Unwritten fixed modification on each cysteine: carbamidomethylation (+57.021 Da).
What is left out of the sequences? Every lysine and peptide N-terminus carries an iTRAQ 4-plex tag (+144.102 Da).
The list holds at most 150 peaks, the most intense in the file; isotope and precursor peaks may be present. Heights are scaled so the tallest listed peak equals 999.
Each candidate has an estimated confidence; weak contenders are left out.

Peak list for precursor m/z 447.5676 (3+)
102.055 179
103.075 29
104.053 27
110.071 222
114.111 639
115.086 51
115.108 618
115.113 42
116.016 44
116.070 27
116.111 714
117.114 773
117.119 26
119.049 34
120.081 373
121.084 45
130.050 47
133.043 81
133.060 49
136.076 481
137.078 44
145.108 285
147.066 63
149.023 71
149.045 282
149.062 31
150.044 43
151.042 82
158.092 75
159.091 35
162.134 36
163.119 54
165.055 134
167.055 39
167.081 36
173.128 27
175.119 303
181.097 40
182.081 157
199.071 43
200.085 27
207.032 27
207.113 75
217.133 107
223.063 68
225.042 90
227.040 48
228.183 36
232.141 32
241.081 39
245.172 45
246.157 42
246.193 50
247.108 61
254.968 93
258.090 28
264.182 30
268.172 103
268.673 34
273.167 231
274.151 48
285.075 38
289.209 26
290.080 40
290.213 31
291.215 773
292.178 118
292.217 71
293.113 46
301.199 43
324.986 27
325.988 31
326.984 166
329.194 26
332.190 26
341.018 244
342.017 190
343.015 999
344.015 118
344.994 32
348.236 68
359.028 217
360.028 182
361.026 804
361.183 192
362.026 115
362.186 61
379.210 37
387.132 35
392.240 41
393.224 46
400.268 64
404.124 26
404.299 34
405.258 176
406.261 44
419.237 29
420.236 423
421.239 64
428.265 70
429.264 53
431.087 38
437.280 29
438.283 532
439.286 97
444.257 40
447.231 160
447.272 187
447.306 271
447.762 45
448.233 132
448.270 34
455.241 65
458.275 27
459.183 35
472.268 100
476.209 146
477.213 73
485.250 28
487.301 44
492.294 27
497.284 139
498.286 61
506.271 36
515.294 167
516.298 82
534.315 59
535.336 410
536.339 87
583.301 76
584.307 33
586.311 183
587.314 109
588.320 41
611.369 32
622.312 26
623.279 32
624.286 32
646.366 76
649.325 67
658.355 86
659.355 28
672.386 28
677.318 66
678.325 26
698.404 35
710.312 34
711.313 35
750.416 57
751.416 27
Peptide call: QFPCEPFK
Confidence: confident, 98%
Monoisotopic mass: 1339.6838 Da; Explained intensity: 39%; Bonds covered: 6 of 7; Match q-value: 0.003; Protein: Aspartate--tRNA ligase, cytoplasmic (Dars1, Q922B2); Taxon: Mus musculus; Measured neutral mass: 1339.681 Da; Residues whose order the peaks leave open: P3-C4
Peak annotations: 117.114 = tag reporter, 291.215 = y1+, 116.111 = tag reporter, 114.111 = tag reporter, 115.108 = tag reporter, 438.283 = y2+, 420.236 = b2+, 535.336 = y3+, 120.081 = F immonium, 145.108 = whole tag, 273.167 = b1+, 102.055 = E immonium, 268.172 = y3++, 439.286 = y2+ isotope, 536.339 = y3+ isotope, 133.043 = C(cam) immonium, 646.366 = y4-H2O+, 292.217 = y1+ isotope, 649.325 = a4+, 677.318 = b4+, 421.239 = b2+ isotope, 121.084 = F immonium isotope, 245.172 = a1+, 115.113 = tag reporter, 392.240 = a2+, 387.132 = int. PCE, 268.673 = y3++ isotope, 117.119 = tag reporter, 678.325 = b4+ isotope

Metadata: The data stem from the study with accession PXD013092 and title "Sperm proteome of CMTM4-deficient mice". The material is from Mus musculus. Conditions of this sample: material: sperm; itraq mix: Cmtm4 knockout and wild type. Digestion: trypsin. For these measurements the instrument was Q Exactive.